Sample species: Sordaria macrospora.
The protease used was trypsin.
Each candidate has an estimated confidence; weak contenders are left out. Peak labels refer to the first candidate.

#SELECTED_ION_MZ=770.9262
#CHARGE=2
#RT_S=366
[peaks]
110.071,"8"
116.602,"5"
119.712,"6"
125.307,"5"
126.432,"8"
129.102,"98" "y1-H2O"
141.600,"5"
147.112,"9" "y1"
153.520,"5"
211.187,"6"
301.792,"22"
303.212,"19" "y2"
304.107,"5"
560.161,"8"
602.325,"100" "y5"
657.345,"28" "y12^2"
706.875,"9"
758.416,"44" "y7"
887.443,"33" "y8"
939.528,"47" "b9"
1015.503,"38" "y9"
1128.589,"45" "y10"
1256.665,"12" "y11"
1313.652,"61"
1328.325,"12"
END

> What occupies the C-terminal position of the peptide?
Lysine, written K.

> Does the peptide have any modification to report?
No, none.

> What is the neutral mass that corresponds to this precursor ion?
Multiplying (m/z − 1.00728) by 2 gives a neutral mass of 1539.838 Da.

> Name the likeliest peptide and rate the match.
VKGQLQEGVPSDRK
Confidence: 98%

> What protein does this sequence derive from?
Mannosyl-oligosaccharide glucosidase (SMACR_02532, A0A8S8ZRW4), residues 147 to 160.